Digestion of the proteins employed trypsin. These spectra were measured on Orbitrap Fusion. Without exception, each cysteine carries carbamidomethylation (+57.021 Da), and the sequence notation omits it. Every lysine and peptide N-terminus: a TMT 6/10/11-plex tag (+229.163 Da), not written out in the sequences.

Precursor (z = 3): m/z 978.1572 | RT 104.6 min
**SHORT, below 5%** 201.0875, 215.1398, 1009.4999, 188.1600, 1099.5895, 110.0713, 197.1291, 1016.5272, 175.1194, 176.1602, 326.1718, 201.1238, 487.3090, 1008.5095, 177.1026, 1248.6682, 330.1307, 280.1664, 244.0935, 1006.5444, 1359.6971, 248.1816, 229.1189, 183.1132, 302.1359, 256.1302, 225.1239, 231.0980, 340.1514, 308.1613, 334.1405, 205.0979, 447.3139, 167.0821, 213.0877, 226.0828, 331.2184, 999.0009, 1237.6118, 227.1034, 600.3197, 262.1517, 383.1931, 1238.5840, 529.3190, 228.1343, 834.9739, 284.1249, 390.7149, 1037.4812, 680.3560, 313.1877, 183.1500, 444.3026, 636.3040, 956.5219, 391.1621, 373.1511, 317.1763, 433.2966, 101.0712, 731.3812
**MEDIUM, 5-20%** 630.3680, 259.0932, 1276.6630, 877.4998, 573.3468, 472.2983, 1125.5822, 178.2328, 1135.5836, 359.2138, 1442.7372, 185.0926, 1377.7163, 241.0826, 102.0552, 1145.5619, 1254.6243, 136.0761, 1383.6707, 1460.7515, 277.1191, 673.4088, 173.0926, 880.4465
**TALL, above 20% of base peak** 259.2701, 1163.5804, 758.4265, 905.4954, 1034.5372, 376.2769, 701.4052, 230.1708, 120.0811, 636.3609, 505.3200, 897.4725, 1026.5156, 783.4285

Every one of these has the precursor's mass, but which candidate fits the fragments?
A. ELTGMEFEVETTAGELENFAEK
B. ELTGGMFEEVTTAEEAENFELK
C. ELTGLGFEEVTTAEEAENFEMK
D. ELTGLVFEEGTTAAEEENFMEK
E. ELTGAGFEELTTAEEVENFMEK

E - ELTGAGFEELTTAEEVENFMEK. Matches among the b and y ions: 6 for A, 5 for B, 9 for C, 10 for D and 20 for E.

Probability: 99%
Explained peaks: 102.0552 immonium E | 120.0811 immonium F | 173.0926 TA internal | 177.1026 GF-CO internal | 197.1291 LT-H2O internal | 201.0875 AE internal | 201.1238 EV-CO internal | 205.0979 GF internal | 215.1398 LT internal | 226.0828 EN-H2O internal | 229.1189 EV internal | 230.1708 whole tag | 231.0980 EE-CO internal | 241.0826 EE-H2O internal | 244.0935 EN internal | 259.0932 EE internal | 277.1191 FE internal | 284.1249 TAE-H2O internal | 302.1359 TAE internal | 330.1307 AEE internal | 331.2184 a1 | 334.1405 GFE internal | 359.2138 b1 | 373.1511 ENF-H2O internal | 376.2769 y1 | 391.1621 ENF internal | 444.3026 a2 | 472.2983 b2 | 487.3090 y2-H2O | 505.3200 y2 | 573.3468 b3 | 630.3680 b4 | 636.3609 y3 | 673.4088 a5 | 701.4052 b5 | 758.4265 b6 | 783.4285 y4 | 877.4998 a7 | 880.4465 y5-NH3 | 897.4725 y5 | 905.4954 b7 | 1006.5444 a8 | 1008.5095 y6-H2O | 1016.5272 b8-H2O | 1026.5156 y6 | 1034.5372 b8 | 1125.5822 y7 | 1135.5836 a9 | 1145.5619 b9-H2O | 1163.5804 b9 | 1237.6118 y8-NH3 | 1248.6682 a10 | 1254.6243 y8 | 1276.6630 b10 | 1359.6971 b11-H2O | 1377.7163 b11 | 1383.6707 y9 | 1460.7515 b12-H2O